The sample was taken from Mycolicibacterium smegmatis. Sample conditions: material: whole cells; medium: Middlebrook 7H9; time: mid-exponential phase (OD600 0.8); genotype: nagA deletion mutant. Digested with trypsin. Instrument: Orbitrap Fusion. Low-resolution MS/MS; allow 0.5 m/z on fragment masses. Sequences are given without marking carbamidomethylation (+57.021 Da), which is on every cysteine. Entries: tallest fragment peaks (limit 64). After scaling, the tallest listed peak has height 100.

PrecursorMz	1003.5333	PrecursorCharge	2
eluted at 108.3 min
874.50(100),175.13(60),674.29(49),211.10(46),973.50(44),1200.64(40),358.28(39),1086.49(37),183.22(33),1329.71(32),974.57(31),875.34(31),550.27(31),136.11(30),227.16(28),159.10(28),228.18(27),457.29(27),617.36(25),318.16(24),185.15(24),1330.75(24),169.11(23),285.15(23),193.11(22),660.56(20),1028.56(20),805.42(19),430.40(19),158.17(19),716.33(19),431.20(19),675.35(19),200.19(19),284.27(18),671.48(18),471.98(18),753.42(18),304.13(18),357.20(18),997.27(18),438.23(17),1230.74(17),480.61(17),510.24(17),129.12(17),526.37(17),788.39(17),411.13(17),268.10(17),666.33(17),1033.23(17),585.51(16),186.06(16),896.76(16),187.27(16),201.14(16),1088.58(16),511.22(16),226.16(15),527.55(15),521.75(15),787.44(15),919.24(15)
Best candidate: GYPLFVENLVSLGAEIER
Confidence: almost certain
Modified residues: none
Bonds covered: 12 of 17
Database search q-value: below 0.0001
Protein: UDP-N-acetylglucosamine 1-carboxyvinyltransferase (murA, I7FIQ1)
Protein positions: 398-415
Species: Mycolicibacterium smegmatis
Measured neutral mass: 2005.052 Da
Stretches of unproven order: G1-P3, F5-V6, A14-I16
Peak identities:
136.11: Y immonium
158.17: y(1)-NH3
175.13: y(1)
193.11: a(2)
304.13: y(2)
318.16: b(3)
431.20: b(4)
550.27: a(5)
617.36: y(5)
674.29: y(6)
675.35: y(6) isotope
787.44: y(7)
788.39: b(7)-H2O
874.50: y(8)
875.34: y(8) isotope
973.50: y(9)
974.57: y(9) isotope
1086.49: y(10)
1200.64: y(11)
1329.71: y(12)
1330.75: y(12) isotope